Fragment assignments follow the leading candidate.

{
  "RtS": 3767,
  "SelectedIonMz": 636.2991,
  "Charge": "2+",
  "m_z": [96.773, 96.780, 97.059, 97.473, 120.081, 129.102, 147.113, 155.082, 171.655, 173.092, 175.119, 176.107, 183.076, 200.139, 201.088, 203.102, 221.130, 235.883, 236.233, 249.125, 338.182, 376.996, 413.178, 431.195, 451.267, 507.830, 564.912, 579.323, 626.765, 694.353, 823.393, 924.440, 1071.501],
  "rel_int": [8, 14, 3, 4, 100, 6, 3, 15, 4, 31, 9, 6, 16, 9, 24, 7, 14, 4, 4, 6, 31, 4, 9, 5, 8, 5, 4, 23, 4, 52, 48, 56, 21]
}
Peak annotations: 120.081 imm. F, 924.440 y7, 694.353 y5, 823.393 y6, 338.182 y2, 173.092 a2, 201.088 b2, 579.323 y4, 1071.501 y8, 183.076 b2-H2O, 221.130 int. FT-CO, 175.119 y1, 451.267 y3, 249.125 int. FT, 431.195 b4-H2O
Leading candidate: EAFTEDQIYR
Confidence: firm
Runners-up: none found
Modifications: none
Elemental formula: C56H82N14O20
Monoisotopic mass: 1270.5830 Da
Error: +0.5 ppm
Bond coverage: 8 of 9
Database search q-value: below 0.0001

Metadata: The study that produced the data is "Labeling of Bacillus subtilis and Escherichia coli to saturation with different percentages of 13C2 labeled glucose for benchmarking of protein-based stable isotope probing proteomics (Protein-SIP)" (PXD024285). The study covers Escherichia coli and Bacillus subtilis subsp. subtilis 6051-HGW. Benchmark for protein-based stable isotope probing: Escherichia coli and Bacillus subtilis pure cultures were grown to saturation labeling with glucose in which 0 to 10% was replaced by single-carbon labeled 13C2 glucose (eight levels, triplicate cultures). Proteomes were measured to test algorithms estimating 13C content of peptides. Recorded for this sample: strain: ATCC 6051; material: cells; medium: Bacillus minimal medium with glucose; treatment: glucose-2-13C labeling; dose: 0% 13C2 glucose (natural abundance). Protein digestion was performed with trypsin. Spectra were acquired by HCD fragmentation; the instrument was Q Exactive Plus.